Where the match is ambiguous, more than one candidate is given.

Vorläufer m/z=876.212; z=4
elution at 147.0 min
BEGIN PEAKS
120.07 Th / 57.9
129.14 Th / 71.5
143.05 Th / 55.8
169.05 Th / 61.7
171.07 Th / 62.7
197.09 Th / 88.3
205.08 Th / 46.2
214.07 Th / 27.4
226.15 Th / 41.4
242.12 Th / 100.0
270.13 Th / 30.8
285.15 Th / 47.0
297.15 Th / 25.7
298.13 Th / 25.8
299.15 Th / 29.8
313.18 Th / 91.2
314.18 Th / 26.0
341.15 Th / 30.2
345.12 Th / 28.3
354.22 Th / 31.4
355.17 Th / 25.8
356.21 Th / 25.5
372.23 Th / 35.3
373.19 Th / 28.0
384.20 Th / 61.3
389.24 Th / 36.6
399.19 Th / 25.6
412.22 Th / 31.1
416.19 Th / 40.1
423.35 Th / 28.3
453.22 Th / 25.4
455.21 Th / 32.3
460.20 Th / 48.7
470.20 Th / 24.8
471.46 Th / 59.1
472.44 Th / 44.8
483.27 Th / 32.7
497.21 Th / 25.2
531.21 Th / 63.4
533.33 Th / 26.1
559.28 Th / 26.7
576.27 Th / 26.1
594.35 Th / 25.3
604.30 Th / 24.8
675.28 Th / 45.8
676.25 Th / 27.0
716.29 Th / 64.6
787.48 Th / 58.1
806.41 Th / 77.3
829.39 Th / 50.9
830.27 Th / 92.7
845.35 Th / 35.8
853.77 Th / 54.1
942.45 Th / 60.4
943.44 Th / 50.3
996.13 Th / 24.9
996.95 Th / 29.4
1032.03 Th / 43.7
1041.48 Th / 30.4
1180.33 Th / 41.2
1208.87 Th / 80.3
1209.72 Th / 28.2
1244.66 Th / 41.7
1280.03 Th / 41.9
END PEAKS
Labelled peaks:
y(4)	389.24
y(5) +A	460.20
y(6) +A	531.21
y(7) +K[Carbamidomethyl]	716.29
y(8) +L	829.39
y(9) +I	942.45
y(10) +V	1041.48
y(18)++	996.13
y(22)++	1180.33
y(23)++ +G	1208.87
b(2) +FG	205.08
b(6)	533.33
b(7) +A	604.30
b(8) +A	675.28
b(10) +VA	845.35
b(10)++	423.35
a(7)	576.27
Imm-F	120.07
Possible peptides:
1. FGVSAAAAVAVAAGPAEAAEEKTEFDVILK[Carbamidomethyl]AAGANK	low, 40%

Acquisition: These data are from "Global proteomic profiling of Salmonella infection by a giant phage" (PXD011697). Species sampled: Salmonella phage SPN3US. Conditions of this sample: material: cells; medium: M9CA medium with glucose. Digestion of the proteins employed trypsin. Data acquired on Orbitrap Fusion Lumos. Expect fragment mass errors of up to 0.5 m/z.